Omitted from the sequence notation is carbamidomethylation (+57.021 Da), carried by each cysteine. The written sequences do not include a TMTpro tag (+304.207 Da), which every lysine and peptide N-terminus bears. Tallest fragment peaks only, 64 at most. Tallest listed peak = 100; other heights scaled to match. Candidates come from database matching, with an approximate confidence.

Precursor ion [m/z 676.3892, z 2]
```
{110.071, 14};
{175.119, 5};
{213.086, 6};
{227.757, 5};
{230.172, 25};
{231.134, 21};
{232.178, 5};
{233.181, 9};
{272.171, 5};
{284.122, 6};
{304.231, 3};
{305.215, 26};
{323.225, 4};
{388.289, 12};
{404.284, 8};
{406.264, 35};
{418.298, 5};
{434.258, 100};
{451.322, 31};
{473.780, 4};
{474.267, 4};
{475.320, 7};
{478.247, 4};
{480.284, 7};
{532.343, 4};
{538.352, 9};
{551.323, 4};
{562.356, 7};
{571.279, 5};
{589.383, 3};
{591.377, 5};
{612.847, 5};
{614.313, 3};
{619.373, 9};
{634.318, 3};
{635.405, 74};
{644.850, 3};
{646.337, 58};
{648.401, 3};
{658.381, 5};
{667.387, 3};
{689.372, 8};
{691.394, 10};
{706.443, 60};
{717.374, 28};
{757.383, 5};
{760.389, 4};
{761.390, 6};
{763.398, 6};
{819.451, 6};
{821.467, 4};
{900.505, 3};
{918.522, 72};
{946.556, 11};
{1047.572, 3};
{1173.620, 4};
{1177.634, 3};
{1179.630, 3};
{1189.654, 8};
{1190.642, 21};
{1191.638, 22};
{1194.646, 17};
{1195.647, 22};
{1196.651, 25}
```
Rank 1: EPDAPSK, very strong
Modified residues: only the fixed ones; Molecular formula: C47[13C]14H100N10[15N]4O19; Share of listed intensity explained: 57%; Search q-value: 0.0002; Organism: Homo sapiens; Observed mass: 1350.764 Da
Identified fragments: 451.322 (y1) | 538.352 (y2) | 635.405 (y3) | 706.443 (y4) | 821.467 (y5) | 918.522 (y6) | 434.258 (b1) | 646.337 (b3) | 717.374 (b4) | 900.505 (y6-H2O) | 406.264 (a1) | 667.387 (prec-H2O 2+) | 213.086 (int PD) | 284.122 (int PDA) | 305.215 (intact tag)

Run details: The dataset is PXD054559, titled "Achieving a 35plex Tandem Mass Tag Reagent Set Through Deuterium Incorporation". The sample was taken from Homo sapiens. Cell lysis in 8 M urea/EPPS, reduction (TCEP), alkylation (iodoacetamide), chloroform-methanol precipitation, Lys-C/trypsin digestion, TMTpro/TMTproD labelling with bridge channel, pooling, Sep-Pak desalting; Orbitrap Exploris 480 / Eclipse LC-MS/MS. The sample: material: cells. The digestion used trypsin. Fragmentation type: HCD.